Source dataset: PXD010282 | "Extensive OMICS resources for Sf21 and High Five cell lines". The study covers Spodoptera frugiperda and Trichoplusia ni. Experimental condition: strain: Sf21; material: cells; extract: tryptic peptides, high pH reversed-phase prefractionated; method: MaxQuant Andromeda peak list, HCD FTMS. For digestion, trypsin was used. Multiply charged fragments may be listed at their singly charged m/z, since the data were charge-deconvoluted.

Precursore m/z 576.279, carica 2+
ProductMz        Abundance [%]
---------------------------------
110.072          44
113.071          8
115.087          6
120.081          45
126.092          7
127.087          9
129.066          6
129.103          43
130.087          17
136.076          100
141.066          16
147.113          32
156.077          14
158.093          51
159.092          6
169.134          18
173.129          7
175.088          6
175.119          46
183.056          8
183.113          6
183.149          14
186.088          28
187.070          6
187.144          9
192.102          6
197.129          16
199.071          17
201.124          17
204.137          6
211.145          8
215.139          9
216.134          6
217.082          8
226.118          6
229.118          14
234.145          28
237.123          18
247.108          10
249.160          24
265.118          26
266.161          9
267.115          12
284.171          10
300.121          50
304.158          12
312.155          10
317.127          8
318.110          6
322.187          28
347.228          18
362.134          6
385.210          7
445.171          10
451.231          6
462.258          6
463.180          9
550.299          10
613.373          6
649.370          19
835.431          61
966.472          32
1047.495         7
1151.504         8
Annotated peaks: 120.08 is immonium F | 158.09 is a2 | 175.12 is y1 | 186.09 is b2 | 317.13 is b3 | 318.11 is MGE internal | 322.19 is y2 | 385.21 is GEVV internal | 451.23 is y3 | 550.30 is y4 | 649.37 is y5 | 835.43 is y7 | 966.47 is y8
Top hit: NAMGEVVEFR (0.99)
Mods: none
Elemental formula: C49H78N14O16S
Calculated monoisotopic mass: 1150.5441 Da
Residues whose order the peaks leave open: N1-A2, G4-E5